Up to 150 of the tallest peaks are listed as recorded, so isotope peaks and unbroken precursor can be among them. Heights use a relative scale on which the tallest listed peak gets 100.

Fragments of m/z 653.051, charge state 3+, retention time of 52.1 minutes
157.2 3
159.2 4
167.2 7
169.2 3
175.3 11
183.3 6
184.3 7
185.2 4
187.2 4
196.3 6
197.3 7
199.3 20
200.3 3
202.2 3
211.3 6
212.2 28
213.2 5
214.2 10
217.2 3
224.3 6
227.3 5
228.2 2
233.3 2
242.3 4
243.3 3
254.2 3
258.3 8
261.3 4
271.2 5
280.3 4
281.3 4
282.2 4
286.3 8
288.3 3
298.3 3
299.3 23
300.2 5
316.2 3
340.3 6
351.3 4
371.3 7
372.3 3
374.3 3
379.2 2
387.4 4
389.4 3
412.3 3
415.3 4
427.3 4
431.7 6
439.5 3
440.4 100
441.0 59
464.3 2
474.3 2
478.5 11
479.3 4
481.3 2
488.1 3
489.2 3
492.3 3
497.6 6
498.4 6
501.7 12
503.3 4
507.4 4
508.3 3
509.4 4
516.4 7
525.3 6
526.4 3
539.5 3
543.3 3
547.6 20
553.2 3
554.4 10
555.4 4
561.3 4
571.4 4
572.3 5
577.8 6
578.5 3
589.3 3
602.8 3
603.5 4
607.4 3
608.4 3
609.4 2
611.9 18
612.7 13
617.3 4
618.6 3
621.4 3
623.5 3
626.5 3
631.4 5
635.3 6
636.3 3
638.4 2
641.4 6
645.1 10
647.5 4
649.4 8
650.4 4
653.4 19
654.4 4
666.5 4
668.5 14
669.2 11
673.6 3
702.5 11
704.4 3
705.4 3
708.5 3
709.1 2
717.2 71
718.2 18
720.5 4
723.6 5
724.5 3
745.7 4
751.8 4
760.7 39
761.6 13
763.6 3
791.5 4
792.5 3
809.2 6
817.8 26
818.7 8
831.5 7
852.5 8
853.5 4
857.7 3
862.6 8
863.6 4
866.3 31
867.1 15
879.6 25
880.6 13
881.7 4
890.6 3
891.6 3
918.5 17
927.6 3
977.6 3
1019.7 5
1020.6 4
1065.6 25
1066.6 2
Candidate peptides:
1. LLPNSPLEVDPVGVRPVR (firm)
Chemical formula: C88H149N25O25
Monoisotopic mass: 1956.1156 Da
Share of listed intensity explained: 35%
Cleavages seen: 10 of 17
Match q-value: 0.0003
From protein: RNA editing complex protein MP67 (Tb10.70.1750, Q38B71)
Position in protein: 546-563
Residues the ladder does not order: V9-D10, P11-G13, V14-V17
Ions assigned: 175.3 (y1) | 199.3 (a2) | 227.3 (b2) | 440.4 (y8++) | 478.5 (y13+++) | 525.3 (b5) | 547.6 (y10++) | 611.9 (y11++) | 626.5 (y5) | 668.5 (y12++) | 717.2 (y13++) | 760.7 (y14++) | 817.8 (y15++) | 866.3 (y16++) | 879.6 (y8) | 880.6 (y8 isotope)

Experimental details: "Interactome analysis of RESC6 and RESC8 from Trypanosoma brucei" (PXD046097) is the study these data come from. Organism(s): Trypanosoma brucei. Conditions of this sample: strain: procyclic form 29-13; material: mitochondrial extract; extract: streptavidin pulldown of biotinylated proteins; genotype: RESC8-TurboID, RESC14 RNAi. The sample was digested using trypsin. Measured on Orbitrap Fusion Lumos (HCD). Expect fragment mass errors of up to 0.5 m/z.